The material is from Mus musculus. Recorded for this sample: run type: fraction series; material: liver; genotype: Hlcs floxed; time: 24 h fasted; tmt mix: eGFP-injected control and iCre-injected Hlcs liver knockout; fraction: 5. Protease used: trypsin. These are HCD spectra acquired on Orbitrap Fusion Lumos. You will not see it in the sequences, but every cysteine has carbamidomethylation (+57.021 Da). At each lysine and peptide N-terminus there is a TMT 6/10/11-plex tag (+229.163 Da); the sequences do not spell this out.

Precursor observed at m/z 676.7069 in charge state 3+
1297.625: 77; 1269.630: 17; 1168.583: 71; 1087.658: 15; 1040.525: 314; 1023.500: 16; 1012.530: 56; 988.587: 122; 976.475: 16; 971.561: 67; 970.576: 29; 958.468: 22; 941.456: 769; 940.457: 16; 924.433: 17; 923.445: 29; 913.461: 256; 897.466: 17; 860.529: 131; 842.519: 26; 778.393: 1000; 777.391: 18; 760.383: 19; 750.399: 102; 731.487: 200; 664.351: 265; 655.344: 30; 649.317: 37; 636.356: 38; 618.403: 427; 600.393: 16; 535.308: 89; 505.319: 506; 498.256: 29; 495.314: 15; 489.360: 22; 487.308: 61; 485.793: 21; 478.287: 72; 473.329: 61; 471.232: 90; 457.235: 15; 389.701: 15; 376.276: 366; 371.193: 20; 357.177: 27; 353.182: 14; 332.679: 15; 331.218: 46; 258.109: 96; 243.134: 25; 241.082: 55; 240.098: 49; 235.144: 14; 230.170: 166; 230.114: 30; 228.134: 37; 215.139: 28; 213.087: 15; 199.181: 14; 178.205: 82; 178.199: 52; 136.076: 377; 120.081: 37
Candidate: TFGENYVQELLEK
Confidence: almost certain, 99%
Other possibilities: none found
Modified residues: only the fixed ones | Matched intensity: 90%
Labelled peaks: Imm-F 120.081 | Imm-Y 136.076 | internal-EL-CO 215.139 | internal-VQ 228.134 | internal-QE-CO 230.114 | intact tag 230.170 | internal-QE-H2O 240.098 | internal-EL 243.134 | internal-QE 258.109 | b1 331.218 | internal-QEL-H2O 353.182 | internal-VQE 357.177 | internal-QEL 371.193 | y1 376.276 | b2 478.287 | y6-H2O^2 485.793 | y2-H2O 487.308 | y2 505.319 | b3 535.308 | y3-H2O 600.393 | y3 618.403 | a4 636.356 | b4 664.351 | y4 731.487 | a5 750.399 | b5-H2O 760.383 | b5 778.393 | y5-H2O 842.519 | y5 860.529 | a6 913.461 | b6-H2O 923.445 | b6-NH3 924.433 | b6 941.456 | y6-H2O 970.576 | y6-NH3 971.561 | y6 988.587 | a7 1012.530 | b7-NH3 1023.500 | b7 1040.525 | y7 1087.658 | b8 1168.583 | a9 1269.630 | b9 1297.625